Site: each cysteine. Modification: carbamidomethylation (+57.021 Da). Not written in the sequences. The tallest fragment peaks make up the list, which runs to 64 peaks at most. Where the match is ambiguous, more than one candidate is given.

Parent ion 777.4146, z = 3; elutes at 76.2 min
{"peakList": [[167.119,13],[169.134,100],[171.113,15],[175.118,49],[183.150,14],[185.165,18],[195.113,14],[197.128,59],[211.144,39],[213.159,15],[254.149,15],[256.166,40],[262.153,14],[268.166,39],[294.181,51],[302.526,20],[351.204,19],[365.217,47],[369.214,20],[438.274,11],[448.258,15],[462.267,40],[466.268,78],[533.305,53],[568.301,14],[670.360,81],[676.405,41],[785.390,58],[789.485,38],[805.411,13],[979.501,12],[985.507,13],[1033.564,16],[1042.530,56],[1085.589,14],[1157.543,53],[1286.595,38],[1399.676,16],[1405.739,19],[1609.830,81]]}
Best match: GVVPPVATPLLEDGSIDHASLSR (near certain)
Calculated mass: 2329.2278 Da
Share of listed intensity explained: 81%
Cleavages seen: 13 of 22
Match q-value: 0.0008
Precursor neutral mass: 2329.222 Da
Cleavage: one end was not made by the enzyme
Order not fixed by the main ion series: G1-V3, P4-T8, P9-L10, S15-I16, S20-L21
Fragment assignments: y1 at 175.118 | y2 at 262.153 | y4 at 462.267 | y5 at 533.305 | y6 at 670.360 | y7 at 785.390 | y9 at 985.507 | y10 at 1042.530 | y11 at 1157.543 | y12 at 1286.595 | y13 at 1399.676 | y15 at 1609.830 | y15^2+ at 805.411 | b3 at 256.166 | int. PP-CO at 167.119 | int. VP-CO at 169.134 | int. VA at 171.113 | int. PL-CO at 183.150 | int. PP at 195.113 | int. VP at 197.128 | int. PL at 211.144 | int. PVA at 268.166 | int. VPP at 294.181 | int. PPVA at 365.217 | int. PVAT at 369.214 | int. PPVAT at 466.268 | int. PLLED at 568.301

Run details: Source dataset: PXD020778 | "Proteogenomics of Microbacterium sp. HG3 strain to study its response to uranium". Origin (species): Microbacterium sp. Recorded for this sample: strain: HG3. Protein digestion was performed with trypsin. The mass spectrometer was Q Exactive HF.